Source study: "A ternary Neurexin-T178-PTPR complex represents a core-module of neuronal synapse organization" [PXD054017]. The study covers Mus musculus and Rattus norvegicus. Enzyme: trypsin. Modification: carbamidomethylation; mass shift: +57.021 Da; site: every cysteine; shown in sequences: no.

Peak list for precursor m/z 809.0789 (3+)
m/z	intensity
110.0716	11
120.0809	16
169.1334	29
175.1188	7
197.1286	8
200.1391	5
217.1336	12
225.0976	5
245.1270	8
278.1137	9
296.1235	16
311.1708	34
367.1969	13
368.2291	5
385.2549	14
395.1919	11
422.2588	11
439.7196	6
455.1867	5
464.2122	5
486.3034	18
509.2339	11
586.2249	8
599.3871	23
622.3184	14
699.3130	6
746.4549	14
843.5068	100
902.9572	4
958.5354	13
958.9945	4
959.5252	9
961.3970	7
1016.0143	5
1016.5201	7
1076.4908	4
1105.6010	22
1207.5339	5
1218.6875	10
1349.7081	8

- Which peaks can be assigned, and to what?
  y1 +R 175.1188
y3 +PL 385.2549
y4 +T 486.3034
y5 +L 599.3871
y6 +F 746.4549
y7 +P 843.5068
y7^2 422.2588
y8 +D 958.5354
y9 +F 1105.6010
y10 +I 1218.6875
y16^2 958.9945
y17^2 +N 1016.0143
b3 +(-17.03)-QSP 296.1235
b4 +V 395.1919
b5 +N 509.2339
b6 +I 622.3184
b10 1076.4908
b11 +M 1207.5339
y3-NH3 368.2291
b3-H2O 278.1137
a4 367.1969
PV-CO internal 169.1334
PV internal 197.1286
PF-CO internal 217.1336
SH internal 225.0976
PF internal 245.1270
PVN internal 311.1708
ETSH internal 455.1867
imm(H) 110.0716
imm(F) 120.0809
y17^2 iso1 1016.5201

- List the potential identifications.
  (-17.03)-QSPVNIETSHMIFDPFLTPLR, 99%